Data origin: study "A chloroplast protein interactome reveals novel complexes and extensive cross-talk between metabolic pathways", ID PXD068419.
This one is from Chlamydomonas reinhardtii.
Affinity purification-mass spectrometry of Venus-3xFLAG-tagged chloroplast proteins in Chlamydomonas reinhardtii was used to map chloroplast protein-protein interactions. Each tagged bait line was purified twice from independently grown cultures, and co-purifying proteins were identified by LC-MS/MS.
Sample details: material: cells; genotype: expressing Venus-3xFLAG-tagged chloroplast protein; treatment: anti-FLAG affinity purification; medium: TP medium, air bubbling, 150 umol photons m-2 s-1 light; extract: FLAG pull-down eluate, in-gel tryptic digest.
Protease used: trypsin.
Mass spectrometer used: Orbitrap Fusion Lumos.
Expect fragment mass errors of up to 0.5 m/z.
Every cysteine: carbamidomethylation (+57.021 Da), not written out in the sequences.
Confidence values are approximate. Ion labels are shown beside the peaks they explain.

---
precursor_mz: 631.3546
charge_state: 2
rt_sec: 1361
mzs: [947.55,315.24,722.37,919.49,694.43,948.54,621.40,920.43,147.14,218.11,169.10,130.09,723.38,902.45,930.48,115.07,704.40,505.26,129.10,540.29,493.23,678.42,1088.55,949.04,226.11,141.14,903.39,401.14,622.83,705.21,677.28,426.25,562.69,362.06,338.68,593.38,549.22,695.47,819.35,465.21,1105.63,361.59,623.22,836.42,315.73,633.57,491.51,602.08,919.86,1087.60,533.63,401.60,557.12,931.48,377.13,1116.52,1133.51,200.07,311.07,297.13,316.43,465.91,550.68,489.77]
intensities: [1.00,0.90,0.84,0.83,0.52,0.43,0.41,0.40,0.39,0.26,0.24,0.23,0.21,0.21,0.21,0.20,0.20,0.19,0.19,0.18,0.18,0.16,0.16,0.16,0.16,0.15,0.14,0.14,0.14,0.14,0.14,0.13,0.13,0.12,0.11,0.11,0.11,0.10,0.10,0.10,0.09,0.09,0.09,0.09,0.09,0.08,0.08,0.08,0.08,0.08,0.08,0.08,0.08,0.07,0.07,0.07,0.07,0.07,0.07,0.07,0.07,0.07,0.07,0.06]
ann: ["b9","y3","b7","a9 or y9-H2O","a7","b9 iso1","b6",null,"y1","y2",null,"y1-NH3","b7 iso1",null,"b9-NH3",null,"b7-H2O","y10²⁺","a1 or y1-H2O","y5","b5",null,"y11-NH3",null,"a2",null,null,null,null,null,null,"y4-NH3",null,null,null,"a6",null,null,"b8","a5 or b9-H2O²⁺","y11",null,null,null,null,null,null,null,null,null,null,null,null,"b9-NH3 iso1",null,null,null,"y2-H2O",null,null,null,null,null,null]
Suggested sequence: RPAPAQTPQPAK (99%)
Modifications: none
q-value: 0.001
Organism: Chlamydomonas reinhardtii